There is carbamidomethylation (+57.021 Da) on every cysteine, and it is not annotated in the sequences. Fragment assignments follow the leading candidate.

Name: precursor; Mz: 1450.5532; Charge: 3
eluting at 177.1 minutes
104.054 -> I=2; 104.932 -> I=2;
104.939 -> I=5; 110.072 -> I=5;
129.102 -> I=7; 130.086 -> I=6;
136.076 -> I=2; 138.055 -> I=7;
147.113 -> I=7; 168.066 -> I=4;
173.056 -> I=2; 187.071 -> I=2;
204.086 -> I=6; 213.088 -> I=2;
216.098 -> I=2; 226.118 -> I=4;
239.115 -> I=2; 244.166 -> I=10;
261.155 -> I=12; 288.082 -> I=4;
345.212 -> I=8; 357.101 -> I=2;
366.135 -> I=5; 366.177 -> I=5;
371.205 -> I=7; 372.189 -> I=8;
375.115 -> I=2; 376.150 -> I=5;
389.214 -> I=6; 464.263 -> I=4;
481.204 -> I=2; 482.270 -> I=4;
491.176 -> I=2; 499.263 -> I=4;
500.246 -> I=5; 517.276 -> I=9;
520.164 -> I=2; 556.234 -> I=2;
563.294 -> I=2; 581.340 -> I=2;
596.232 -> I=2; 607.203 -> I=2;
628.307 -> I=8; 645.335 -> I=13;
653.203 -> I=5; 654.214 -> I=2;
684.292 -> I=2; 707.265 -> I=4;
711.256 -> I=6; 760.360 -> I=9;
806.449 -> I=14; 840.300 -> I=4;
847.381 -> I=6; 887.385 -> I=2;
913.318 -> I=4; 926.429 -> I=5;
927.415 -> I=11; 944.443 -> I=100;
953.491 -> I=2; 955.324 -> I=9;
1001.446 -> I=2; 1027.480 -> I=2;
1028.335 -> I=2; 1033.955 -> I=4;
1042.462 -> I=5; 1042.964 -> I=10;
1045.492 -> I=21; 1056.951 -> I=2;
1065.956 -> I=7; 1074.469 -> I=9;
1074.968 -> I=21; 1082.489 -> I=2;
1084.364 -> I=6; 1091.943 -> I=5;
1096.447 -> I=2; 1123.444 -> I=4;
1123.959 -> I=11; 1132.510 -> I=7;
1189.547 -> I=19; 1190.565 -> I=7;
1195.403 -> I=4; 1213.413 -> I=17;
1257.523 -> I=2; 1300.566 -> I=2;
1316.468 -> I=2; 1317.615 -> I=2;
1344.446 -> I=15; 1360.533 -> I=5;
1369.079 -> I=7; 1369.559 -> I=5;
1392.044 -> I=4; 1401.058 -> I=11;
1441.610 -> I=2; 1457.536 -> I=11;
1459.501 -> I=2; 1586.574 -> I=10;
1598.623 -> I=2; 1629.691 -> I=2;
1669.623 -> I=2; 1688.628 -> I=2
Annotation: 104.054: immonium M, 110.072: immonium H, 129.102: y1-H2O, 130.086: y1-NH3, 147.113: y1, 173.056: int. DG, 187.071: int. AD, 216.098: int. NT, 261.155: y2, 366.177: b3, 371.205: y3-H2O, 372.189: y3-NH3, 389.214: y3, 481.204: b4, 499.263: y4-H2O, 500.246: y4-NH3, 517.276: y4, 556.234: int. PSDQQ, 596.232: b5, 607.203: b10 2+, 628.307: y5-NH3, 645.335: y5, 684.292: int. PSDQQQ, 711.256: b6, 760.360: y6, 840.300: b7, 847.381: y7, 926.429: y8-H2O, 927.415: y8-NH3, 944.443: y8, 955.324: b8, 1027.480: y9-H2O, 1045.492: y9, 1084.364: b9, 1096.447: y20-H3PO4 2+, 1132.510: y10, 1189.547: y11, 1195.403: b10-H2O, 1213.413: b10, 1300.566: y12-NH3, 1317.615: y12, 1344.446: b11, 1457.536: b12, 1459.501: b25 2+, 1586.574: b13, 1598.623: y14, 1629.691: y15-H3PO4, 1669.623: b14-H2O
Plausible peptides: {"DLHDDDEDEEMLETADGESMNTEES[Phospho]NQGSTPSDQQQNK isolated at M+1": "50%", "DLHDDDEDEEMLETADGES[Phospho]MNTEESNQGSTPSDQQQNK isolated at M+1": "20%", "DLHDDDEDEEMLETADGESMNT[Phospho]EESNQGSTPSDQQQNK isolated at M+1": "10%", "DLHDDDEDEEMLET[Phospho]ADGESMNTEESNQGSTPSDQQQNK isolated at M+1": "10%"}
The peaks do not settle the modification site.
Observed mass: 4348.638 Da (M+1 peak)

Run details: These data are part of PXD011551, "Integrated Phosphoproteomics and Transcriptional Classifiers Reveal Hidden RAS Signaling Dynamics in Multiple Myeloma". Species: Homo sapiens. Enzyme used for proteolysis: trypsin. Precursors were fragmented using HCD; instrument: Q Exactive Plus.